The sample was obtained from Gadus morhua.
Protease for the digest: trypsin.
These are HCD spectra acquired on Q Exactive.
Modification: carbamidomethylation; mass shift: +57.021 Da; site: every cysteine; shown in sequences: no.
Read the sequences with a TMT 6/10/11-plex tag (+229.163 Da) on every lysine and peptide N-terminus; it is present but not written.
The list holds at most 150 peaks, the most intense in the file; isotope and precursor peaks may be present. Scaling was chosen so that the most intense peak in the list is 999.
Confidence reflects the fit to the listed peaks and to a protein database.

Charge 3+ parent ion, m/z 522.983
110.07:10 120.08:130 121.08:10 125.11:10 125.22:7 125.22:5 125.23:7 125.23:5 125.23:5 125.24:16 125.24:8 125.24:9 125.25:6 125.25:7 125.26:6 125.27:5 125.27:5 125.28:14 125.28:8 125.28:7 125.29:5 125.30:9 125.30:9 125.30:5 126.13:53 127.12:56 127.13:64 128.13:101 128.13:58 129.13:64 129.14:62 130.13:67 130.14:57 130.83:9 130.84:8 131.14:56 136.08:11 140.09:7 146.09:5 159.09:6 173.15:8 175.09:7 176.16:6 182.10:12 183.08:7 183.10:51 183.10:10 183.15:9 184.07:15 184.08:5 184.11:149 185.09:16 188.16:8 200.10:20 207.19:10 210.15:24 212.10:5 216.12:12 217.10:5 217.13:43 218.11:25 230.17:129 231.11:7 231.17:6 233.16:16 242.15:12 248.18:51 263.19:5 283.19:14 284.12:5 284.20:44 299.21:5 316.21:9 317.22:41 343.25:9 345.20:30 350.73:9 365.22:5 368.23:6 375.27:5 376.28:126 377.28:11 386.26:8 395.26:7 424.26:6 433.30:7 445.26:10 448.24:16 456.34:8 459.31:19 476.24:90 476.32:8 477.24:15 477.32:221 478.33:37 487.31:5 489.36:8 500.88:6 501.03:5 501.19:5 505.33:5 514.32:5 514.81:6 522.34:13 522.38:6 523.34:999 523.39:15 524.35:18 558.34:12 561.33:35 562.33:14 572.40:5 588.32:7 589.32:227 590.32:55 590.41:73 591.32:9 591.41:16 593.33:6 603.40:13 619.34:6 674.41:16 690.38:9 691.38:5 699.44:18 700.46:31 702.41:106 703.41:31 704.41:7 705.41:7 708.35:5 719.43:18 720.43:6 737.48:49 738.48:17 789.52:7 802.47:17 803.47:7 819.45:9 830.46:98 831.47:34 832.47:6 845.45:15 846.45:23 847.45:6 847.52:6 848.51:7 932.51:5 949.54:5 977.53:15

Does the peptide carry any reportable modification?
No, there is none to report.

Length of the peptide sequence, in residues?
9 residues.

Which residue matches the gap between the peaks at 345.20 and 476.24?
Observed difference: 131.04. Matching residue: methionine (M). Residue mass: 131.04.

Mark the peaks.
y_1 +K	376.28
y_2 +T	477.32
y_3 +I	590.41
y_4 +F	737.48
b_1 +D	345.20
b_2 +M	476.24
b_3 +L	589.32
b_4 +L	702.41
b_5 +Q	830.46
b_6 +F	977.53
y_2-H2O	459.31
y_3-H2O	572.40
y_5-H2O	847.52
y_5-NH3	848.51
y_5-H2O^2	424.26
a_2	448.24
a_3	561.33
a_4	674.41
a_5	802.47
a_6	949.54
LQ internal	242.15
imm(F)	120.08
tag ion	230.17
reporter	126.13
reporter	127.12
reporter	127.13
reporter	128.13
reporter	128.13
reporter	129.13
reporter	129.14
reporter	130.13
reporter	130.14
reporter	131.14
imm(F) 13C	121.08
tag ion 13C	231.17
y_1 13C	377.28
b_2 13C	477.24
y_2 13C	478.33
a_3 13C	562.33
b_3 13C	590.32
y_3 13C	591.41
b_4 13C	703.41
b_4 13C2	704.41
y_4 13C	738.48
a_5 13C	803.47
b_5 13C	831.47
b_5 13C2	832.47

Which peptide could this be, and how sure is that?
DMLLQFITK - 99%

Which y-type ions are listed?
y1, y2, y3 and y4.

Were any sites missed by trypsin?
Zero missed sites.